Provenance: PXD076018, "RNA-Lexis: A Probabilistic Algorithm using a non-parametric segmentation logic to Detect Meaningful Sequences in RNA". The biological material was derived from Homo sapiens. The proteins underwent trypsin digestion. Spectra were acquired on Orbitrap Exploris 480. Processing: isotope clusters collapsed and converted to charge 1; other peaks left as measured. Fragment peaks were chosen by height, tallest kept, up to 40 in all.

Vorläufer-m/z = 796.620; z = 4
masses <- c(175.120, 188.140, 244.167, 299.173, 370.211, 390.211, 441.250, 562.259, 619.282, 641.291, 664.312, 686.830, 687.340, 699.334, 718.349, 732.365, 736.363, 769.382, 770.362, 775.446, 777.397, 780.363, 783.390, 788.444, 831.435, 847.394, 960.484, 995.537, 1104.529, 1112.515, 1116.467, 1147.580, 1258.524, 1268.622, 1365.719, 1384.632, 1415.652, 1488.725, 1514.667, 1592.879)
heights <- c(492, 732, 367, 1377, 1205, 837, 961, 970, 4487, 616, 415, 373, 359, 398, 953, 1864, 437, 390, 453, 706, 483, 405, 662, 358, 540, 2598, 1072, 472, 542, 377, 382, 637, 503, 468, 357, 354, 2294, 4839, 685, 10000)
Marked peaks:
ion	m/z
y1	175.12
b2	299.17
b3	370.21
y4	390.21
b4	441.25
y6	562.26
y7	619.28
y15++	686.83
y8	732.37
y9	847.39
y10	960.48
y12	1104.53
b22++	1112.52
Rank 1: [+57.0215]-LQAALDDEEAGGRPAMEPGNGSLDLGGDSAGR, probability 35%
Measured neutral mass: 3182.451 Da